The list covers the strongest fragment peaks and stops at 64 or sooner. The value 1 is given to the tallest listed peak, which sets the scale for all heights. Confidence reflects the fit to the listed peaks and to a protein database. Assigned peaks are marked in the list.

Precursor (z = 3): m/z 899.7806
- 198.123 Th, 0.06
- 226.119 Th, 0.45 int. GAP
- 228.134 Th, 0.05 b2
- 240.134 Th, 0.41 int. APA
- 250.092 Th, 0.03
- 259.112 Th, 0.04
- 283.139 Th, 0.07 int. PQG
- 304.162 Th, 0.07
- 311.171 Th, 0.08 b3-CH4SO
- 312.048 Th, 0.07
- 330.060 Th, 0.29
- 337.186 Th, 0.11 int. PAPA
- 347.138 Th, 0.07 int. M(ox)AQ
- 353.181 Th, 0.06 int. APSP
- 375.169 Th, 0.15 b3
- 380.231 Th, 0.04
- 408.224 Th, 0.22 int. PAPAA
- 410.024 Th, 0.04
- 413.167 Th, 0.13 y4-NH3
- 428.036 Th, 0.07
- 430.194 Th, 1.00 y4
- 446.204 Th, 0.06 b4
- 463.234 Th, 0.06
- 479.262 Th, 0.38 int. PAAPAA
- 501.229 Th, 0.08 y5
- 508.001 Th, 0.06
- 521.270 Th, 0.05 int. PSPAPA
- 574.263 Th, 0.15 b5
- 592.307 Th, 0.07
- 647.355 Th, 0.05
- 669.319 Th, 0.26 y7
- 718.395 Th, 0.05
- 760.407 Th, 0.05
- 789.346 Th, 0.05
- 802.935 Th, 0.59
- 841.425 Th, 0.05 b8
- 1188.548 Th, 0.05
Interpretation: NLM(ox)AQPAVTAGGAPSPAPAAPAAPAAPQGE (prob. 90%)
PTMs: oxidation on M3 | Precursor mass error: -1.1 ppm | Explained intensity: 69% | Cleavages seen: 8 of 29 | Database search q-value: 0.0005 | Order taken from the database: N1-L2, P6-V8, T9-A23, P24-A25, P27-E30

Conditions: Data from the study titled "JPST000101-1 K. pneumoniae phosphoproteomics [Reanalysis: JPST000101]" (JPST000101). The origin of the sample is Klebsiella pneumoniae. Sample conditions: extract: phosphopeptide enrichment. Proteolytic enzyme: trypsin. The experiment used TripleTOF 5600 as its mass spectrometer.